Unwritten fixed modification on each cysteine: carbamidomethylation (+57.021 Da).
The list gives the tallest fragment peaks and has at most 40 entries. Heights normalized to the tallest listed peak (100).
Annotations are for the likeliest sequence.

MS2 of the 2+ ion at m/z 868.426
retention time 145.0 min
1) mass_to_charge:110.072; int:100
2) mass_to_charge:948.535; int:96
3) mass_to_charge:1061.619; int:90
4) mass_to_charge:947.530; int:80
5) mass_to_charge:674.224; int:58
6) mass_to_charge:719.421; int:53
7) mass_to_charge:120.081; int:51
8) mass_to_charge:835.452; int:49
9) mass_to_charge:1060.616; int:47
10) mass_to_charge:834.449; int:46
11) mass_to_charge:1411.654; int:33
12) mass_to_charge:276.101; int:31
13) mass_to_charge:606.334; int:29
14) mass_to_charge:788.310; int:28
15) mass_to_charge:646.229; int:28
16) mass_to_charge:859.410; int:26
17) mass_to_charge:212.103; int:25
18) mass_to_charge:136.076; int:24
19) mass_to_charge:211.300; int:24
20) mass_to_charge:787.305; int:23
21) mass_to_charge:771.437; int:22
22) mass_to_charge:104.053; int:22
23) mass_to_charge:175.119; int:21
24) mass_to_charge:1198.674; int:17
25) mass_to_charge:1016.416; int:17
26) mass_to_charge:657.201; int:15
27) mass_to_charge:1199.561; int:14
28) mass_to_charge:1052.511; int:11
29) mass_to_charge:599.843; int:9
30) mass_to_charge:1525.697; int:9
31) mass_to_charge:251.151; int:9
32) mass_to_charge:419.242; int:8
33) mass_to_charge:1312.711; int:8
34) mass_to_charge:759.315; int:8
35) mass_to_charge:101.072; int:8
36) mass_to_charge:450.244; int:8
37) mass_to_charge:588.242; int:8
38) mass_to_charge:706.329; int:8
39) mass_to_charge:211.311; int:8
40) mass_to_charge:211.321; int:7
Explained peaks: 175.119 -> y(1) +R; 450.244 -> y(4) +AGF; 606.334 -> y(6) +GV; 719.421 -> y(7) +I; 834.449 -> y(8) +D; 947.530 -> y(9) +I; 1060.616 -> y(10) +L; 1312.711 -> y(12) +N(+0.98)H; 251.151 -> int. HL; 104.053 -> immonium M; 110.072 -> immonium H; 120.081 -> immonium F; 136.076 -> immonium Y; 948.535 -> y(9) isotope
Best match: EYMN(+0.98)HLIDIGVAGFR - firm
Mods: deamidation on N4 | Theoretical neutral mass: 1734.8399 Da | Intensity explained: 50% | Cleavages seen: 8 of 14 | Observed mass: 1734.837 Da

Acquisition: Biological source: Homo sapiens. Sample conditions: material: stimulated saliva; extract: LysC and trypsin digest; method: nano-LC C18 reversed phase, Q Exactive HF, top12 DDA HCD. The method of fragmentation was HCD.